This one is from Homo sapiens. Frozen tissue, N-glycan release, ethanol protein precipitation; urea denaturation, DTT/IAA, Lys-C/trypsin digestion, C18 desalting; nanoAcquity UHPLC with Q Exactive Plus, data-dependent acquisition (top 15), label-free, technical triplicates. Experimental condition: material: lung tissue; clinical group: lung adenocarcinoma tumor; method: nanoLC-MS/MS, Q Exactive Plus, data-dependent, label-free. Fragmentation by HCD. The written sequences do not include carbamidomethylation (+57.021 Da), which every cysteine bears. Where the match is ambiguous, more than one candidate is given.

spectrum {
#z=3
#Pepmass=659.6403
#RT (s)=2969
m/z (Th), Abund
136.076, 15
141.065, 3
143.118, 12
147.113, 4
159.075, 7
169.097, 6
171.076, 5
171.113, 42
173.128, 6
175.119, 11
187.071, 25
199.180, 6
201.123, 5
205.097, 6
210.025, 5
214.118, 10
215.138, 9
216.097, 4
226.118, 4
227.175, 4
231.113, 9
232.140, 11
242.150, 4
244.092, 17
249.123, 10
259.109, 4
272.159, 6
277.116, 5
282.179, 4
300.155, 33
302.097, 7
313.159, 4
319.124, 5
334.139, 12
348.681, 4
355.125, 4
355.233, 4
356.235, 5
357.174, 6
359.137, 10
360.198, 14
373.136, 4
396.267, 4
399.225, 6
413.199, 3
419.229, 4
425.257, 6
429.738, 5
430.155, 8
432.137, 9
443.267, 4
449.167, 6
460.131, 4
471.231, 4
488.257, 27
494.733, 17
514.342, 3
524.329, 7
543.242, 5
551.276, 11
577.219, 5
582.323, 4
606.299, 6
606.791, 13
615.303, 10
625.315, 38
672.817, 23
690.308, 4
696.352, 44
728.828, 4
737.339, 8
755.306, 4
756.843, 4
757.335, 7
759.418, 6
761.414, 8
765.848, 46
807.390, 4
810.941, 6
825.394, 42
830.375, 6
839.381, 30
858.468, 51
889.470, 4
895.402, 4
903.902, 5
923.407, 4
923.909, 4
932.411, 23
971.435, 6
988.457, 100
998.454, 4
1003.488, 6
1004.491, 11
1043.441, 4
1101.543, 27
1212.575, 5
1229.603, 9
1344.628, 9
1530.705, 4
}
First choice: LGEFGEDQIYEAHQQGR
Confidence: 0.99
Not ruled out: none close
Chemical formula: C85H125N25O30 | Theoretical neutral mass: 1975.9024 Da | Matched intensity: 74% | Bonds covered: 16 of 16 | Species: Homo sapiens | Measured neutral mass: 1975.899 Da
Fragment ions: 988.457 y8; 765.848 y13++; 696.352 y6; 171.113 b2; 825.394 y7; 625.315 y5; 300.155 b3; 839.381 y14++; 1101.543 y9; 488.257 y4; 187.071 int(GE); 672.817 y11++; 932.411 y16++; 244.092 int(DQ); 494.733 y8++; 136.076 Y immonium; 360.198 y3; 606.791 y10-NH3++; 143.118 a2; 334.139 int(GEF); 232.140 y2; 175.119 y1; 551.276 y9++; 615.303 y10++; 249.123 int(EF-CO); 1344.628 y11; 1229.603 y10; 430.155 int(GEDQ); 737.339 y12++; 757.335 y13-NH3++; 302.097 int(GED); 159.075 int(GE-CO); 272.159 a3; 205.097 int(FG); 606.299 y10-H2O++; 449.167 int(FGED); 830.375 y14-H2O++; 357.174 int(DQI); 277.116 int(EF); 903.902 y15++; 1212.575 y10-NH3; 923.909 y16-NH3++; 348.681 y6++; 807.390 y7-H2O; 259.109 int(EF-H2O); 242.150 int(QI); 728.828 y12-NH3++; 756.843 y13-H2O++; 313.159 y5++; 373.136 int(EDQ); 216.097 int(DQ-CO); 471.231 y4-NH3; 355.125 int(EDQ-H2O); 923.407 y16-H2O++; 413.199 y7++